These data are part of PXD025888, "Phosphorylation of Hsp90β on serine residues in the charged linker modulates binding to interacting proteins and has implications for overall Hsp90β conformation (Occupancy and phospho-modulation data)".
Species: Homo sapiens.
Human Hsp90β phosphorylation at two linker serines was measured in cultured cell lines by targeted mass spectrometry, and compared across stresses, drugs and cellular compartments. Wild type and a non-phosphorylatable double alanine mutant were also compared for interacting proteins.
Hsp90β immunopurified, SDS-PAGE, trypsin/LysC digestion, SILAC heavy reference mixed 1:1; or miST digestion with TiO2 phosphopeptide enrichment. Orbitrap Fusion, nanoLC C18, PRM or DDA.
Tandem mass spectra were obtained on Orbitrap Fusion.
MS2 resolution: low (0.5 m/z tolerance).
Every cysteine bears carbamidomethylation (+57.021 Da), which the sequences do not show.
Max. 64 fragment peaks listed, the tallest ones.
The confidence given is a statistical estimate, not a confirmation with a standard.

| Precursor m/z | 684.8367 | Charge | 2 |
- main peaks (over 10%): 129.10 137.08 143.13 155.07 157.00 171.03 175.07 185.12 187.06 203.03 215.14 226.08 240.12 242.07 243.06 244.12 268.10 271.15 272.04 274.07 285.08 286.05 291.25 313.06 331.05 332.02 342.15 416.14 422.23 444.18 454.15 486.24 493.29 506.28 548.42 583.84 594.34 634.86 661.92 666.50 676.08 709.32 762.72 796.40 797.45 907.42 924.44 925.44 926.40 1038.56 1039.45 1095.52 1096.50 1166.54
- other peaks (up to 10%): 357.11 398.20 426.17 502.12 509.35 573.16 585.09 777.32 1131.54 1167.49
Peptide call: SDAGLESDTAMK(+8.01)K(+8.01), secure
Mods: a heavy SILAC label on K12 and a heavy SILAC label on K13 | Elemental formula: C42[13C]12H93N11[15N]4O23S | Precursor error: +1.1 ppm | Explained intensity: 67% | Order taken from the database: S1-D2
Marked peaks:
155.07  y1
291.25  y2
422.23  y3
493.29  y4
594.34  y5
709.32  y6
796.40  y7
925.44  y8
1038.56  y9
1095.52  y10
548.42  y10++
1166.54  y11
583.84  y11++
203.03  b2
274.07  b3
331.05  b4
444.18  b5
573.16  b6
137.08  y1-H2O
907.42  y8-H2O
185.12  b2-H2O
313.06  b4-H2O
426.17  b5-H2O
175.07  a2
416.14  a5
676.08  prec-H2O++
797.45  y7 M+1
926.40  y8 M+1
1039.45  y9 M+1
1096.50  y10 M+1
1167.49  y11 M+1